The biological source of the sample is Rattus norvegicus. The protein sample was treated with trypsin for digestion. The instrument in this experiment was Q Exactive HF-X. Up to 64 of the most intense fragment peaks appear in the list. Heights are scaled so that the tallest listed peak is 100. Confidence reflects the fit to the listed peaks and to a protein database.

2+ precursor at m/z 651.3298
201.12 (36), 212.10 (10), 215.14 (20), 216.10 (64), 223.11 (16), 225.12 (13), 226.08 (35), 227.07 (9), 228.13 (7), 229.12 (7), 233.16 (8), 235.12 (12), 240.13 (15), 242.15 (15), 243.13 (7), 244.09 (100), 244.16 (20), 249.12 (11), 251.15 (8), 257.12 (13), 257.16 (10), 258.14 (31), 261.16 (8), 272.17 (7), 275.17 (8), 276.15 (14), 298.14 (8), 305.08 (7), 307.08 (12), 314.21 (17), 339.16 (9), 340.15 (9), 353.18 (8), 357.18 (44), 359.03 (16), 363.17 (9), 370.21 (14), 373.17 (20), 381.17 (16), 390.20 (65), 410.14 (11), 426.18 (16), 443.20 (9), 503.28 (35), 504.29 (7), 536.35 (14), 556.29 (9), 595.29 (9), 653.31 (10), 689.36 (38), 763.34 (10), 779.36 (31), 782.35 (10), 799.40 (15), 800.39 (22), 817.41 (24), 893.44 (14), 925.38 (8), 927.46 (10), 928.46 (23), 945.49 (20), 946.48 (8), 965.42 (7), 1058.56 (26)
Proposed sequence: NELQQWINEK
P(correct): 0.99
Precursor error: +3.0 ppm
Share of listed intensity explained: 59%
Backbone bonds with an ion: 7 of 9
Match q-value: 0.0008
Peptide ends: one end was not made by the enzyme
Order not shown by the fragments: N1-E2, E9-K10
Fragment ions:
b(2)	244.09
y(3)	390.20
a(2)	216.10
b(3)	357.18
y(5)	689.36
y(4)	503.28
b(2)-H2O	226.08
y(2)-H2O	258.14
y(8)	1058.56
y(6)	817.41
y(7)-NH3	928.46
y(6)-NH3	800.39
y(7)	945.49
y(3)-NH3	373.17
y(6)-H2O	799.40
int LQ	242.15
int LQQ	370.21
y(2)	276.15
y(7)-H2O	927.46
b(6)-NH3	782.35
int QQW	443.20
b(2)-NH3	227.07
b(3)-H2O	339.16
b(5)-H2O	595.29
b(3)-NH3	340.15
int LQQW	556.29